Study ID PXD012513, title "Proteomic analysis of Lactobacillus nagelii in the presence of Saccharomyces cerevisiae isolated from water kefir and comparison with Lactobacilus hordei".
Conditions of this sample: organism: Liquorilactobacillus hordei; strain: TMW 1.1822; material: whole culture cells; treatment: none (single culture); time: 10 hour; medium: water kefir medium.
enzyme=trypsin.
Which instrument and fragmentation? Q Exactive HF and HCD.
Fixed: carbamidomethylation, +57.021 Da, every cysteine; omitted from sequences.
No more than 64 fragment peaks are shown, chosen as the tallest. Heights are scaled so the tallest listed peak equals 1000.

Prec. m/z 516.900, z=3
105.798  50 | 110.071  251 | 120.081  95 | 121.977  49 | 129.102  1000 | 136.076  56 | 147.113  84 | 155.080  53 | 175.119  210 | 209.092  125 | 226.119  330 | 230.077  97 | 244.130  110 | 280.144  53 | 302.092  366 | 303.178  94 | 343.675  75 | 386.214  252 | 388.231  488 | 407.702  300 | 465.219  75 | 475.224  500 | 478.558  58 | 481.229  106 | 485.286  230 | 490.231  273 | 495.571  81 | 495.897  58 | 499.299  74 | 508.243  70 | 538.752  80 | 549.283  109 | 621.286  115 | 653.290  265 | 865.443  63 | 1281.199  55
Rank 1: DKDNFDAGHVM[Oxidation]GAR
ID confidence: 99%
Also possible: nothing close
Modified residues: oxidation on M11
Elemental formula: C63H97N21O23S
Monoisotopic mass: 1547.6787 Da
Cleavages seen: 9 of 13
Protein: Sulfurtransferase (BSQ49_07710, A0A3Q8C9W4)
Protein positions: 59-72
Protein's organism: Liquorilactobacillus hordei
Precursor neutral mass: 1547.678 Da
Residues whose order the peaks leave open: D3-N4, A7-G8, V10-M11, G12-A13
Annotated peaks: 226.119 b2-H2O | 407.702 y8^2 | 653.290 y12^2 | 386.214 y4-CH4SO | 110.071 imm(H) | 485.286 y5-CH4SO | 175.119 y1 | 621.286 y12-CH4SO^2 | 244.130 b2 | 549.283 y5 | 120.081 imm(F) | 303.178 y3 | 495.571 precursor-CH4SO^3 | 538.752 y10^2 | 343.675 y6^2 | 465.219 y9^2 | 478.558 y13^3